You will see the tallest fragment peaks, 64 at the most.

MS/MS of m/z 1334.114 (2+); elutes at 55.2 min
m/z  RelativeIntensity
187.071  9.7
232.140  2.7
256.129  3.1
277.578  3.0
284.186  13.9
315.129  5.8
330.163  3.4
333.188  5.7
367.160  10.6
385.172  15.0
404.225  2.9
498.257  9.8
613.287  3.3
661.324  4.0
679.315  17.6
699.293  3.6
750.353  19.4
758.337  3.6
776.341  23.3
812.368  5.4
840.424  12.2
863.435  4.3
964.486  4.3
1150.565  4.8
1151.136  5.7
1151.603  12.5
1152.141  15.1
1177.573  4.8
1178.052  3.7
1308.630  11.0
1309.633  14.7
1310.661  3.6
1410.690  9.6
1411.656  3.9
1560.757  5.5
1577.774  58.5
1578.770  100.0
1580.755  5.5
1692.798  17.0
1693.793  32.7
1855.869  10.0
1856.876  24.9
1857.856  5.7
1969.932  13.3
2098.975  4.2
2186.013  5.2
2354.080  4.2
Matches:
1) DAQPASELYDPATGTWTLAGSMATGR (probable, 90%)
Modifications: none | Calculated mass: 2666.2282 Da | Bonds covered: 15 of 25 | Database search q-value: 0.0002 | Organism: Myxococcus xanthus | Observed mass: 2666.213 Da | Residues whose order the peaks leave open: D1-A2, P4-E7, P11-T13, G14-T15, G20-M22, G25-R26
Interpreted peaks:
  187.071 b2
  232.140 y2
  256.129 internal PAS
  315.129 b3
  330.163 internal SEL
  333.188 y3
  385.172 internal PASE
  404.225 y4
  498.257 internal PASEL
  679.315 y7
  699.293 b7
  750.353 y8
  812.368 b8
  863.435 y9
  964.486 y10
  1150.565 y11
  1308.630 y13
  1309.633 y13 isotope
  1560.757 y16-NH3
  1577.774 y16
  1578.770 y16 isotope
  1692.798 y17
  1693.793 y17 isotope
  1855.869 y18

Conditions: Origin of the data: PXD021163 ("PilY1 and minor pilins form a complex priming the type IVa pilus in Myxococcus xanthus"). Derived from Myxococcus xanthus DK 1622. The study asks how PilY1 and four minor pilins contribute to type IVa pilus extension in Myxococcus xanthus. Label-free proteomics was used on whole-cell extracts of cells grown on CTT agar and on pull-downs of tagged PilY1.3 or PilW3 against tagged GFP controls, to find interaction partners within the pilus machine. Recorded for this sample: strain: DK1622 derivative. The peptides come from proteins digested with trypsin. Instrument = Q Exactive.